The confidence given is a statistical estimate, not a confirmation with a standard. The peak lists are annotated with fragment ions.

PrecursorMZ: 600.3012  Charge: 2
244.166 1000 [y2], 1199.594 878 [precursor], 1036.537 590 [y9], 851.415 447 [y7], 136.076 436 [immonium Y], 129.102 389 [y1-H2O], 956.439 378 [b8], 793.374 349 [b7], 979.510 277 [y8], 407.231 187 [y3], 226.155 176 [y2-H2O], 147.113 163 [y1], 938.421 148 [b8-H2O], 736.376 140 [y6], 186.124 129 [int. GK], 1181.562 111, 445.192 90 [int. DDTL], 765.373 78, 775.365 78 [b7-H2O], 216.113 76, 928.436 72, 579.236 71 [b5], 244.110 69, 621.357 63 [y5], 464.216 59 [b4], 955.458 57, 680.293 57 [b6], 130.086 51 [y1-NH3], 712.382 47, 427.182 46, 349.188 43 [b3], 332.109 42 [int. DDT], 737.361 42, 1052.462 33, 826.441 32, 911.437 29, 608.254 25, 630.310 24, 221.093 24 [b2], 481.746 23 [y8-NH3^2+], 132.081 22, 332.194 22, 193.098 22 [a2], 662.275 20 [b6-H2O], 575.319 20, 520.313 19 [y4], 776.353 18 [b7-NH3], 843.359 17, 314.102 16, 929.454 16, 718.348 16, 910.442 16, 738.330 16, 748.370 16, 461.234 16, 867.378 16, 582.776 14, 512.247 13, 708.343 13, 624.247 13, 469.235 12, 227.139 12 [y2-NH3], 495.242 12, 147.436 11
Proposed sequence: YGKDDTLYPK, firm
Modified residues: none
Formula: C55H82N12O18
Calculated monoisotopic mass: 1198.5870 Da
Source protein: Uncharacterized protein LOC113499552 (LOC113499552, A0A7E5W5V6)
Position in protein: 79-88
Organism: Trichoplusia ni
Precursor neutral mass: 1198.588 Da
Stretches of unproven order: none

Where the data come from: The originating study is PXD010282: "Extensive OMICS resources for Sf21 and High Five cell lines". The study covers Spodoptera frugiperda and Trichoplusia ni. Experimental condition: strain: High Five; material: cells; extract: tryptic peptides, high pH reversed-phase prefractionated; method: MaxQuant Andromeda peak list, HCD FTMS. Digestion was done with trypsin. Note that fragments of known charge are reported as if singly charged.